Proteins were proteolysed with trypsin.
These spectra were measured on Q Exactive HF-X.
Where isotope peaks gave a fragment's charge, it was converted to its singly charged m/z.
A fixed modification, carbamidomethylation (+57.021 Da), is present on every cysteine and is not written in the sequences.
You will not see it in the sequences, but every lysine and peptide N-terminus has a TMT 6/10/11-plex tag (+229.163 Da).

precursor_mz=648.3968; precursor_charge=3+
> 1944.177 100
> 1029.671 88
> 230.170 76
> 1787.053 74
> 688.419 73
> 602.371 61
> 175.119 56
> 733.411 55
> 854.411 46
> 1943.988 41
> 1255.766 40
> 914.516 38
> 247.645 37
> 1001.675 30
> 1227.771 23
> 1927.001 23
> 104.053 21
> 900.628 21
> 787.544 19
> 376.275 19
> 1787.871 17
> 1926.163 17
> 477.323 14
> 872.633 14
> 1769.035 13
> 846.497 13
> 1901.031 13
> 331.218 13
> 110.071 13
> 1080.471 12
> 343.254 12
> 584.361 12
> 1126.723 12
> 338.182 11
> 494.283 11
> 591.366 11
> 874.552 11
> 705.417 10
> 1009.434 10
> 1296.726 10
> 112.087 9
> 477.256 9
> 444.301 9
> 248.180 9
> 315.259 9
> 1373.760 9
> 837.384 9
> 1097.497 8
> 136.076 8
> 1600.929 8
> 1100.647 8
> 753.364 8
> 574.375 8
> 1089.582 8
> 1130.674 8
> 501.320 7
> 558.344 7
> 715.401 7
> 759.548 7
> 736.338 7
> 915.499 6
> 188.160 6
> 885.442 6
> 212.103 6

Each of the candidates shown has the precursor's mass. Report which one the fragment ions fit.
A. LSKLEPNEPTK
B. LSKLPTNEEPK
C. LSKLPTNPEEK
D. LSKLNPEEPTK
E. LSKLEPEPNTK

Candidate E: LSKLEPEPNTK.

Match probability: 99%
Peaks accounted for:
mz,ion
376.275,y1
477.323,y2
591.366,y3
688.419,y4
914.516,y6
1600.929,y10
343.254,b1
787.544,b3
900.628,b4
1029.671,b5
1126.723,b6
1255.766,b7
315.259,a1
759.548,a3
872.633,a4
1001.675,a5
1227.771,a7
230.170,tag ion